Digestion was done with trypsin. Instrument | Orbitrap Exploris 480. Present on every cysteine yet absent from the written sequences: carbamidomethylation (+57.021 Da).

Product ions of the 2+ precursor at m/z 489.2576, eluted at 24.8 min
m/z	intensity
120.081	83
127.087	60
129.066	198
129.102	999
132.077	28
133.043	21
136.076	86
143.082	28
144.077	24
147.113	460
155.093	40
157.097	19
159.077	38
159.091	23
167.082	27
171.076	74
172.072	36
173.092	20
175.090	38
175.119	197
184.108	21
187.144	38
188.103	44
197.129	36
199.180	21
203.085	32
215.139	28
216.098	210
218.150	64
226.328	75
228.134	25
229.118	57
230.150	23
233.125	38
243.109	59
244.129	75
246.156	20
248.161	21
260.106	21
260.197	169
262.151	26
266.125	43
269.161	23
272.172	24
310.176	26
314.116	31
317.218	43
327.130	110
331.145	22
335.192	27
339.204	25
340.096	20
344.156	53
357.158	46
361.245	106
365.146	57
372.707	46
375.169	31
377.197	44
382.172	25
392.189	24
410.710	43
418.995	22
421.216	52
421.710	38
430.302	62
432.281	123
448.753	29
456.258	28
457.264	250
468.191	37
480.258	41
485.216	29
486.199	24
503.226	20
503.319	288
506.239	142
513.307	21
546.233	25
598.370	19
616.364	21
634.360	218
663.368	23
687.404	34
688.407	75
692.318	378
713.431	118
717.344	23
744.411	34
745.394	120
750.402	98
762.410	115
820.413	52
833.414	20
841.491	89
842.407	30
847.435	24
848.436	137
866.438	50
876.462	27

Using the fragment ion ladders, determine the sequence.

Precursor record: m/z 489.2576 | charge 2+ | neutral mass 976.501 Da.

Starting from water plus a proton (19.018), the y series reads from the C-terminus:
y1 147.113: +128.095 = K
y2 260.197: +113.084 = L/I
y3 361.245: +101.048 = T
y4 432.281: +71.036 = A
y5 503.319: +71.038 = A
y6 634.360: +131.041 = M
y8 876.462: +242.102 = a gap that could be N + Q
MH+ exceeds the last y ion by 101.05, corresponding to T

b ladder, starting at 1.007 for a proton, read from the N-terminus:
b2 216.098: +215.091 = a gap that could be N + T, or Q + S
b3 344.156: +128.058 = Q
b5 546.233: +202.077 = a gap that could be A + M, or D + S, or T + T

Joining the ladders at b 216.098 and y 876.462: 114.04 = N

The matching peptide is TNQMAATIK; 976.501 Da is its calculated mass. These steps cannot tell L from I.

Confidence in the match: 99%
Assigned peaks: 147.113 y1; 260.197 y2; 361.245 y3; 432.281 y4; 503.319 y5; 634.360 y6; 876.462 y8; 216.098 b2; 344.156 b3; 546.233 b5; 129.102 y1-H2O; 744.411 y7-H2O; 745.394 y7-NH3; 372.707 y7-H2O++; 327.130 b3-NH3; 188.103 a2; 480.258 precursor-H2O++; 244.129 AAT internal; 331.145 QMA internal; 375.169 MAAT internal
Likely also present: GTKWEMAR (2+, m/z 489.74): 159.077 b2; 175.119 y1; 246.156 y2; 377.197 y3; 506.239 y4; 692.318 y5; 820.413 y6